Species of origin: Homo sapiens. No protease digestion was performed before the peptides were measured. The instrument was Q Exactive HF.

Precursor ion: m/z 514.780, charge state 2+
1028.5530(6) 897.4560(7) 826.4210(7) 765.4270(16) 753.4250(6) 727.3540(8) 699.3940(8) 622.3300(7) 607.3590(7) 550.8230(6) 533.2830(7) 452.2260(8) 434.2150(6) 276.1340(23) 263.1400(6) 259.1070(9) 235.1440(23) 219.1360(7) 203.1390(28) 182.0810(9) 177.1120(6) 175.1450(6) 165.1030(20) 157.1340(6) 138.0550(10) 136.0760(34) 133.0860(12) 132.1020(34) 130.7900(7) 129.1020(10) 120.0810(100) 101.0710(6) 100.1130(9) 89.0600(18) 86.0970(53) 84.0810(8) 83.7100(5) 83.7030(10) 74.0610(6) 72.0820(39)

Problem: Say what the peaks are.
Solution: 132.1020 (y1 +L) | 203.1390 (y2 +A) | 753.4250 (y7) | 276.1340 (b2 +FQ) | 727.3540 (b6) | 826.4210 (b7 +V) | 897.4560 (b8 +A) | 259.1070 (b2-NH3) | 1028.5530 (precursor) | 452.2260 (VNHT internal) | 72.0820 (Imm-V) | 74.0610 (Imm-T) | 86.0970 (Imm-L/I) | 101.0710 (Imm-Q) | 120.0810 (Imm-F)

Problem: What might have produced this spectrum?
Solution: FQVNHTVAL [confident]

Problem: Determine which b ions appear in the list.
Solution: b2, b6, b7 and b8.

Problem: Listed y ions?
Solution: y1, y2 and y7.